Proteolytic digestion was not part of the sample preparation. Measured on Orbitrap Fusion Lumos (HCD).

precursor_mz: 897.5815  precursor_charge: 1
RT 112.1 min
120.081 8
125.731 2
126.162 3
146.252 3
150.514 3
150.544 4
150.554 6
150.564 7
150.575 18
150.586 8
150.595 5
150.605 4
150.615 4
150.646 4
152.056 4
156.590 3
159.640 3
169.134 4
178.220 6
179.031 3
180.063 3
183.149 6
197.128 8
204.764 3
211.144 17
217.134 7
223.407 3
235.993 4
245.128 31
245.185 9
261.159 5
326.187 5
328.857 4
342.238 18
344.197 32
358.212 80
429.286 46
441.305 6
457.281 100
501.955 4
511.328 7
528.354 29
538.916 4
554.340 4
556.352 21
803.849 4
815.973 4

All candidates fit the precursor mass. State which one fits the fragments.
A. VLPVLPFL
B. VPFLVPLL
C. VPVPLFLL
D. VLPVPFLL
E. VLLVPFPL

The answer is B. How many b and y ions does each candidate match? 0 for A, 7 for B, 2 for C, 1 for D and 0 for E.

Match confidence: 0.99
Peak assignments: 457.281 = b4+, 358.212 = int. PFL, 429.286 = a4+, 344.197 = b3+, 528.354 = a5+, 556.352 = b5+, 342.238 = y3+, 245.185 = y2+, 197.128 = b2+, 120.081 = imm. F, 441.305 = y4+, 169.134 = a2+